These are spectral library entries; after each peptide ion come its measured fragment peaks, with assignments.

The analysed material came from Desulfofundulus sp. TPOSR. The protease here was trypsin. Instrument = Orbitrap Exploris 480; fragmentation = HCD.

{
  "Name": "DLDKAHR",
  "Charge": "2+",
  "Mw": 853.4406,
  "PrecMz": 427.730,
  "mass_to_charge": [101.072,102.055,110.064,110.072,120.081,127.087,129.103,130.088,136.076,147.114,154.238,167.021,173.129,174.057,175.120,183.150,189.089,201.124,201.143,217.083,226.120,229.119,244.132,256.165,270.146,274.190,284.175,297.157,312.178,313.675,370.217,375.208,376.722,381.223,383.218,385.259,386.264,398.724,399.253,410.244,411.249,416.298,418.727,419.215,481.041,511.312,515.368,522.313,523.317,524.328,528.328,539.304,554.345,559.315,626.340,638.376,651.366,652.358,653.368,680.335,689.390,700.456,725.504],
  "rel_int": [84,57,60,308,75,103,989,121,164,173,58,186,423,79,607,85,221,999,72,103,99,175,100,72,89,71,118,86,132,186,364,132,72,75,571,152,230,111,115,78,242,86,184,99,66,412,93,78,91,94,203,386,83,226,758,252,114,178,349,94,139,210,105],
  "ion": ["","","","immonium H","","","","","","","","","","","y1","","","a2","","","","b2","","","","","","","y2","y5²⁺","y6²⁺","","","","y3","","","","","","","","parent-H2O²⁺","parent-NH3²⁺","","y4","","","","","","","","","y5","","","","","b6","","",""]
}
Posterior probability: 99%

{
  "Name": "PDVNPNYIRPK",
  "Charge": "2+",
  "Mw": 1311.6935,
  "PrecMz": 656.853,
  "mass_to_charge": [101.071,102.055,120.081,129.103,136.076,141.103,147.113,157.134,167.082,169.097,183.150,185.093,185.128,199.181,211.145,212.104,213.087,215.139,227.176,233.165,242.186,244.166,282.109,284.160,312.156,326.174,375.168,381.176,398.204,400.268,409.169,426.199,427.210,435.748,436.243,444.262,501.281,513.353,539.301,543.296,550.815,557.310,628.386,644.355,647.847,648.342,676.417,759.417,773.425,790.460,801.427,808.482,870.485,873.470,887.513,899.980,935.489,984.532,1001.558,1012.529,1069.544,1100.627,1215.652,1226.624],
  "rel_int": [33,46,234,586,108,45,42,70,43,39,61,111,41,106,35,87,527,29,29,50,39,55,32,39,225,38,35,44,51,86,49,247,43,31,37,172,58,108,88,55,46,74,98,60,41,116,156,79,28,139,29,35,95,39,999,42,40,66,318,51,31,116,111,45],
  "ion": ["","","","y1-H2O","immonium Y","","y1","","","","","a2","","","","internal NP","b2","","","","","y2","","a3","b3","","internal PNY","","a4","y3","b4-NH3","b4","","y7-NH3²⁺","","y7²⁺","y8²⁺","y4","","","y9²⁺","","","internal PNYIR","parent-H2O²⁺","parent-NH3²⁺","y5","","","y6","","","y7-NH3","","y7","","","y8-NH3","y8","","b9","y9","y10",""]
}
Posterior probability: 90%

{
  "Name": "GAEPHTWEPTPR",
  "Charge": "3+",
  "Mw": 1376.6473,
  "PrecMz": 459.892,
  "mass_to_charge": [100.076,101.071,102.056,104.054,110.071,127.087,129.067,129.103,130.066,136.076,145.098,166.062,173.093,175.120,199.109,227.103,235.120,235.641,237.136,239.116,255.148,272.173,346.153,373.221,374.216,374.687,383.208,393.228,425.207,426.252,451.730,452.263,470.274,488.211,494.254,503.251,512.256,521.767,522.270,539.790,551.777,559.251,560.782,568.354,569.347,599.315,605.291,607.291,616.300,633.278,651.311,659.391,660.313,681.431,705.339,748.367,748.533,762.327,773.402,779.346,785.395,868.439,886.448,1023.502],
  "rel_int": [62,323,211,32,93,38,198,110,66,31,131,68,162,81,90,78,173,75,72,42,36,81,44,29,40,999,29,46,49,34,30,72,392,32,30,119,102,32,233,60,80,55,108,89,37,75,29,57,114,61,306,30,39,39,36,552,30,36,61,31,126,54,181,30],
  "ion": ["","a2","immonium E","","immonium H","","b2","","","","","","","y1","","","","y4²⁺","","","y2-NH3","y2","","y3","","","","","internal EPTP","","","y4-H2O","y4","","","y8-H2O²⁺","y8²⁺","","","","y9-H2O²⁺","","y9²⁺","","","y5","","","y10-H2O²⁺","","","","","","","","","","","b7","y6","y7-H2O","y7","y8"]
}
Posterior probability: 99%

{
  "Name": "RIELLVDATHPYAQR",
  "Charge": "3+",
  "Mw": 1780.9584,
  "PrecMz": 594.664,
  "mass_to_charge": [110.072,120.082,129.103,136.077,169.134,171.114,175.120,211.120,215.104,217.137,239.115,245.132,270.110,317.670,362.744,374.216,377.193,386.199,399.235,436.726,472.243,473.234,512.322,521.756,531.329,537.280,538.294,551.827,552.818,560.830,565.822,574.308,574.828,588.659,588.991,617.306,625.407,634.333,645.342,724.477,734.425,743.914,744.851,754.400,763.486,771.393,790.429,791.437,792.937,804.430,813.446,839.503,872.445,910.542,943.480,944.490,945.452,961.553,967.571,983.589,993.575,1011.587,1058.514,1148.654],
  "rel_int": [538,16,53,15,43,15,64,15,19,48,17,16,18,95,14,30,25,97,21,16,72,18,40,31,17,71,26,15,17,56,47,14,78,68,85,32,105,999,22,45,30,15,16,15,17,98,25,25,17,20,18,235,38,88,18,28,46,19,65,54,141,297,33,35],
  "ion": ["immonium H","","","immonium Y","","","y1","internal TH-CO","internal VD","","internal TH","","","y5²⁺","b6²⁺","y3","","y6²⁺","b3","y7²⁺","y8²⁺","","b4","","","y4","","","","","b10-H2O²⁺","","b10²⁺","parent-H2O³⁺","parent-NH3³⁺","y5-NH3","b5","y5","","b6","","","","","","y6","","","","b14²⁺","y14²⁺","b7","y7","b8","y8","","","","","a9","b9-H2O","b9","y9","b10"]
}
Posterior probability: 99%